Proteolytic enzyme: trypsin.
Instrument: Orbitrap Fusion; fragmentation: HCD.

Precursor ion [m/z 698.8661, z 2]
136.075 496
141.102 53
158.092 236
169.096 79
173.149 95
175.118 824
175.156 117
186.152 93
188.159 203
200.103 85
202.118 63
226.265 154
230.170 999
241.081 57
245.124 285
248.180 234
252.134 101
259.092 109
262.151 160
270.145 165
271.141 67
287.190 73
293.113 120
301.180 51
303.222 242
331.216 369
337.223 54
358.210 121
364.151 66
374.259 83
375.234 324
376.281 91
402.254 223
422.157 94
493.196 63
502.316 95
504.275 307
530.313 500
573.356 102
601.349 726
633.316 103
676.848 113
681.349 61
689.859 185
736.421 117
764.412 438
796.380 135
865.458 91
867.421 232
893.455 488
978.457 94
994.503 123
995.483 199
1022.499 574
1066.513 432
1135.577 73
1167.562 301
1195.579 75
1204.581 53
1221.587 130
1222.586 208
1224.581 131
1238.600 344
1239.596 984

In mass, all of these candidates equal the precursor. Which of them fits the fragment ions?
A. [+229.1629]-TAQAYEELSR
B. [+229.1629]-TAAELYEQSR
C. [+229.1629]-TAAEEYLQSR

A; [+229.1629]-TAQAYEELSR. Per candidate, the matched b and y ions number 17 for A, 7 for B and 7 for C.

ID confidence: near certain
What each peak is: 136.075 Imm-Y, 158.092 y1-NH3, 175.118 y1, 200.103 int(AQ), 230.170 intact tag, 241.081 int(EE-H2O), 245.124 y2-NH3, 259.092 int(EE), 262.151 y2, 271.141 int(AQA), 293.113 int(YE), 303.222 a1, 331.216 b1, 358.210 y3-NH3, 364.151 int(AYE), 374.259 a2, 375.234 y3, 402.254 b2, 422.157 int(YEE), 502.316 a3, 504.275 y4, 530.313 b3, 573.356 a4, 601.349 b4, 633.316 y5, 689.859 parent-H2O++, 736.421 a5, 764.412 b5, 796.380 y6, 865.458 a6, 867.421 y7, 893.455 b6, 978.457 y8-NH3, 994.503 a7, 995.483 y8, 1022.499 b7, 1066.513 y9, 1135.577 b8